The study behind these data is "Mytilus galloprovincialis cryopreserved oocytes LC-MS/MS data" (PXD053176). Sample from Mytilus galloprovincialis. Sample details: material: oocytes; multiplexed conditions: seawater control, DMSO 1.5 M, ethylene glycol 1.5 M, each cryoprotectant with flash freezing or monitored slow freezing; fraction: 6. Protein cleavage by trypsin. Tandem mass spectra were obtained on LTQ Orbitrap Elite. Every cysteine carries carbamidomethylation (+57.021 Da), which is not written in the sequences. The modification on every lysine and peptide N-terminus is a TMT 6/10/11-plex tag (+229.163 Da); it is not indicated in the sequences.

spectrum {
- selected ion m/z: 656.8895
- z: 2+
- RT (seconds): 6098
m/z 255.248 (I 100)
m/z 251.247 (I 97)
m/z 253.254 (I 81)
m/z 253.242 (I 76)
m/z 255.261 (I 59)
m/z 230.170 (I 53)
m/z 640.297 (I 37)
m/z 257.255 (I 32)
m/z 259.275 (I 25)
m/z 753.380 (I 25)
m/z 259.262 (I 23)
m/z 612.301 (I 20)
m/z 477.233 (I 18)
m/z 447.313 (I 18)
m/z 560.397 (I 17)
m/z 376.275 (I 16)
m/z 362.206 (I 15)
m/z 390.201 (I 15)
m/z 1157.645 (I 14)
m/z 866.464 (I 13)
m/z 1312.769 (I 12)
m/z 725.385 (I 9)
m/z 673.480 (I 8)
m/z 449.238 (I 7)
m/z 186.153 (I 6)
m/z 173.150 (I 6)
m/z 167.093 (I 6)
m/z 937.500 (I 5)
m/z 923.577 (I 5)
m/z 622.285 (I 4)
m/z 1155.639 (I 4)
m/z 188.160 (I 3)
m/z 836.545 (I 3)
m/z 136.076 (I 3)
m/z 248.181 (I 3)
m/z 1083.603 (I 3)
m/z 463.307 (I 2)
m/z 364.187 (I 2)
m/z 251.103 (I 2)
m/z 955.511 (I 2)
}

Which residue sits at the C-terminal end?
Lysine, written K.

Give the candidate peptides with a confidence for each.
CSYILAK (prob. 99%)

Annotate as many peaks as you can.
376.275 (y1), 447.313 (y2), 560.397 (y3), 673.480 (y4), 836.545 (y5), 923.577 (y6), 390.201 (b1), 477.233 (b2), 640.297 (b3), 753.380 (b4), 866.464 (b5), 937.500 (b6), 622.285 (b3-H2O), 362.206 (a1), 449.238 (a2), 612.301 (a3), 725.385 (a4), 1312.769 (p), 364.187 (internal SYI), 136.076 (Y immonium), 230.170 (cleaved tag)